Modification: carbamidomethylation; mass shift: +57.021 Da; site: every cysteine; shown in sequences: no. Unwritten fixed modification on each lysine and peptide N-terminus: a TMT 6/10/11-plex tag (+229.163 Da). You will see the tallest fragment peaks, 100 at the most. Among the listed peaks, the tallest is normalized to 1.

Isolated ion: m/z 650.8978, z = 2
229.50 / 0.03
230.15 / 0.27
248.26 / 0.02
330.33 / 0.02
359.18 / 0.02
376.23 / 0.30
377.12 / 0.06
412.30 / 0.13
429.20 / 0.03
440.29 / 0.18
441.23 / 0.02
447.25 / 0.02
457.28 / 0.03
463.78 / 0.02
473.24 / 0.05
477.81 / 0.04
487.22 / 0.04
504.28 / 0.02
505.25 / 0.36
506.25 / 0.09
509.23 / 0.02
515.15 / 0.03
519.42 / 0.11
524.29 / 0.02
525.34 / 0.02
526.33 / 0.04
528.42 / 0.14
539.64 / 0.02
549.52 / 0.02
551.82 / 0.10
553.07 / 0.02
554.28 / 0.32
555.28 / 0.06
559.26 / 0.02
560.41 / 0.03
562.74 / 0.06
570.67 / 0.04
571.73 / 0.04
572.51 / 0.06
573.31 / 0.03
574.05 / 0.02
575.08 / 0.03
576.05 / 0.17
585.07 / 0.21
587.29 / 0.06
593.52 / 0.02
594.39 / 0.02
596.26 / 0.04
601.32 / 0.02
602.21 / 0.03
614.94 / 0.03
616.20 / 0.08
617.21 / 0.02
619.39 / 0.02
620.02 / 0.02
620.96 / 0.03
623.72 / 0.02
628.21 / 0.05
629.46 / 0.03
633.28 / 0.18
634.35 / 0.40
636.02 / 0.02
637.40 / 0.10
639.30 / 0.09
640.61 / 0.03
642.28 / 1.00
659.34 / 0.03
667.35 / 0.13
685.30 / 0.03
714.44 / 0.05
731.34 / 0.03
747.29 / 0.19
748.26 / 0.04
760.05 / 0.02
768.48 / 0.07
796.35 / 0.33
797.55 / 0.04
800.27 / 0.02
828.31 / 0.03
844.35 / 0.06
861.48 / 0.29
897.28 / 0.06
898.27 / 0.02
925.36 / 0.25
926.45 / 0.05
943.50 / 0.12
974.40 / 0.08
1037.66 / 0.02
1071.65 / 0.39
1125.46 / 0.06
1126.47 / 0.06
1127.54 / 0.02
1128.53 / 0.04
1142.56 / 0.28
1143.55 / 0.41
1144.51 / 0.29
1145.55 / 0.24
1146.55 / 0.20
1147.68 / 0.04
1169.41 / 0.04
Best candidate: PLNLEEK
Match probability: 99%
PTMs: only the fixed ones
Molecular formula: C53[13C]8H103N11[15N]2O17
Monoisotopic mass: 1299.7804 Da
Precursor mass error: +0.5 ppm
Matched intensity: 48%
Protein: Eukaryotic translation initiation factor 4 gamma 1 (EIF4G1, Q04637)
Protein positions: 603-609
Taxon: Homo sapiens
Observed mass: 1299.781 Da
Order not fixed by the main ion series: none
Matched peaks: y(1) 376.23 | y(1) M+1 377.12 | a(2) 412.30 | b(2) 440.29 | b(2) M+1 441.23 | y(2)-H2O 487.22 | y(2) 505.25 | y(2) M+1 506.25 | a(3) 526.33 | b(3) 554.28 | b(3) M+1 555.28 | y(3)-H2O 616.20 | y(3) 634.35 | a(4) 639.30 | precursor-H2O(2+) 642.28 | b(4) 667.35 | y(4) 747.29 | y(4) M+1 748.26 | b(5) 796.35 | b(5) M+1 797.55 | y(5)-NH3 844.35 | y(5) 861.48 | b(6) 925.36 | b(6) M+1 926.45 | y(6) 974.40

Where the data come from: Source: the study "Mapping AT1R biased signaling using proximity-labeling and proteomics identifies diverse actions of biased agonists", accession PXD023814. Material from Homo sapiens was analysed. The sample: material: cells (streptavidin-enriched proximity-labeled proteins); genotype: doxycycline-inducible AT1R-APEX overexpression; extract: biotin-streptavidin enrichment; method: TMT multiplexed labeling, Orbitrap. The digestion used trypsin. Fragmentation | CID. Expect fragment mass errors of up to 0.5 m/z.